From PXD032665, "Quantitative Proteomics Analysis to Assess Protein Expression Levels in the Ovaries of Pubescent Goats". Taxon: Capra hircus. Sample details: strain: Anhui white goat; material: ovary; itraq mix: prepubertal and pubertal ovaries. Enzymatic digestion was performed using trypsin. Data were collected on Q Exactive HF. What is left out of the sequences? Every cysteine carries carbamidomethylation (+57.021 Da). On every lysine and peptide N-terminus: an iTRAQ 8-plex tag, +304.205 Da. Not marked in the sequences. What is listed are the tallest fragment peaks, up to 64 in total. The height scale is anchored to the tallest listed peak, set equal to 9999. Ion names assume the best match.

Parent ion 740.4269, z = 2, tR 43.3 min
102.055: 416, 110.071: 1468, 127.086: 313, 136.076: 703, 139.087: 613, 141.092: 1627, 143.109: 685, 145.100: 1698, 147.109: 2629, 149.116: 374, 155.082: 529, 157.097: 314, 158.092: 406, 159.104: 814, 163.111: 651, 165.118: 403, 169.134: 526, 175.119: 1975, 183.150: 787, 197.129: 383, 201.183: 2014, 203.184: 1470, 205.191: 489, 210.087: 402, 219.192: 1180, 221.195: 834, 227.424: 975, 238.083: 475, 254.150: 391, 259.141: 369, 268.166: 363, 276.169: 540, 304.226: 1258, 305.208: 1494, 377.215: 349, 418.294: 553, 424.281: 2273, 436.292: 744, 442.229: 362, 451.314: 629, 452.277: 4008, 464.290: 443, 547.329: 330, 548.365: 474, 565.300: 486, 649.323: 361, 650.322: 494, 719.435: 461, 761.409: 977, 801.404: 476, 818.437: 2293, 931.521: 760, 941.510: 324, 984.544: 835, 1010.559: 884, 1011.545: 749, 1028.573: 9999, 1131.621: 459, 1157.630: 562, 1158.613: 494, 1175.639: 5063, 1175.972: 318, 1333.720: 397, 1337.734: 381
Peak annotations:
175.119 y1 +R
276.169 y2 +T
377.215 y3 +T
565.300 y5 +TS
761.409 y7 +PV
818.437 y8 +G
931.521 y9 +L
1028.573 y10 +P
452.277 b1 +F
719.435 b4 +PLG
158.092 y1-17
259.141 y2-17
801.404 y8-17
1010.559 y10-18
1011.545 y10-17
424.281 a1
127.086 int. GP-28
155.082 int. GP
169.134 int. PV-28
197.129 int. PV
254.150 int. GPV
268.166 int. PLG
464.290 int. PLGPV
Peptide: FPLGPVTSTTR (prob. 0.99)
PTMs: only the fixed ones
Precursor mass error: -0.5 ppm
Explained intensity: 45%
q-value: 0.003
Observed mass: 1478.839 Da
Order not shown by the fragments: P5-V6, T7-S8